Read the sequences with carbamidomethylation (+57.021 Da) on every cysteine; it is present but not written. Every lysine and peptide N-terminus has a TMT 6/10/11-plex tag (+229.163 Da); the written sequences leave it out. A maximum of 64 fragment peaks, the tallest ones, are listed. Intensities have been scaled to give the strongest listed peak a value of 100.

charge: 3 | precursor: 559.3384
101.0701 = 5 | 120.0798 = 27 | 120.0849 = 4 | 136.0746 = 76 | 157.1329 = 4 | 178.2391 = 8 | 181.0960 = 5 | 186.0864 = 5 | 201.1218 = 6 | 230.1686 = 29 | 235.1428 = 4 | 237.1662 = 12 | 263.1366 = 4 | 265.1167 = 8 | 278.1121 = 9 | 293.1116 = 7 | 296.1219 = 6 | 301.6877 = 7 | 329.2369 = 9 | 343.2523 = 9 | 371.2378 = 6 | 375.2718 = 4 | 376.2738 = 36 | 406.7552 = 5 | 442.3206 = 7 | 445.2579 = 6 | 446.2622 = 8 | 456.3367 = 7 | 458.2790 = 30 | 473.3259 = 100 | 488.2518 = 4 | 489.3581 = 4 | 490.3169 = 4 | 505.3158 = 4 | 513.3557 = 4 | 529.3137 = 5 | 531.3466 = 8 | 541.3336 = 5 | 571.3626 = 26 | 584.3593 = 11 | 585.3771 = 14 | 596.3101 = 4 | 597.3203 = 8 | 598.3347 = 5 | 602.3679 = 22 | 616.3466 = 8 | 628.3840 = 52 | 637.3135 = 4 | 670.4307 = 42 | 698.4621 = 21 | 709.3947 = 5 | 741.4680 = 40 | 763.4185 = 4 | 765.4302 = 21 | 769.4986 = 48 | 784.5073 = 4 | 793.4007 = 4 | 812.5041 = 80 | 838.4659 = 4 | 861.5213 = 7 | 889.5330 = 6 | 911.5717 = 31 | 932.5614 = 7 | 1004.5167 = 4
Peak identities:
y1 +K	376.27
y2 +P	473.33
y2^2+	237.17
y3 +E	602.37
y3^2+	301.69
y4 +Y	765.43
b1 +V	329.24
b2 +L	442.32
b3 +A	513.36
b4 +D	628.38
b5 +L	741.47
b6 +A	812.50
b7 +V	911.57
y3-H2O	584.36
a6	784.51
internal VY-CO	235.14
internal VY	263.14
internal YE-CO	265.12
internal YE	293.11
immonium Y	136.07
whole tag	230.17
Assignment: VLADLAVYEPK
P(correct): 99%
PTMs: only the fixed ones
Molecular formula: C73[13C]8H132N14[15N]2O21
Calculated monoisotopic mass: 1674.9962 Da
Mass error: -1.7 ppm
Share of listed intensity explained: 58%
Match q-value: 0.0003
Taxon: Felis catus
Order not fixed by the main ion series: none

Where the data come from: Sample origin: Felis catus. Recorded for this sample: material: kidney cortex. The protease used was trypsin. The mass spectrometer used for acquisition was Orbitrap Fusion Lumos.